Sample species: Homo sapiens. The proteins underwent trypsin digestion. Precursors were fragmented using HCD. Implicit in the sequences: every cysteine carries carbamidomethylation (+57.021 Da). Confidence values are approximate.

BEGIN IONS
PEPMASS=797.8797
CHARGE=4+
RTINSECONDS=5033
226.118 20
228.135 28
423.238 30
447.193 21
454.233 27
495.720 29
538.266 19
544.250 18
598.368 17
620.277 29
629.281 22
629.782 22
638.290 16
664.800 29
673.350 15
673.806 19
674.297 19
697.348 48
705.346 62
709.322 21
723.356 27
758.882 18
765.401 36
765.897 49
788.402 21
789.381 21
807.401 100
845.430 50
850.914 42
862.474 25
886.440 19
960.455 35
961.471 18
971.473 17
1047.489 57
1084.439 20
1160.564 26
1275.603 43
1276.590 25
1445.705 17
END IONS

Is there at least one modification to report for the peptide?
Yes, the peptide has deamidation on N24.

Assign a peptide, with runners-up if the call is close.
#1 DDAPPHYPPPSTAAASPAGLDLSN(+0.98)GHLDTFR	confident

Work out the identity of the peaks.
internal-PAG (226.118) | y3 (423.238) | b8^2 (447.193) | internal-PPSTA (454.233) | b9^2 (495.720) | y4 (538.266) | b10^2 (544.250) | b12-H2O^2 (629.281) | y11-NH3^2 (629.782) | b12^2 (638.290) | b13-H2O^2 (664.800) | b13^2 (673.806) | b14^2 (709.322) | y13^2 (723.356) | y14^2 (758.882) | y6 (788.402) | y15^2 (807.401) | y7 (845.430) | y16^2 (850.914) | y17^2 (886.440) | y8 (960.455) | y9 (1047.489) | y10 (1160.564) | y11 (1275.603) | y13 (1445.705)

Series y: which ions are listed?
y3, y4, y6, y7, y8, y9, y10, y11, y13, y14, y15, y16 and y17.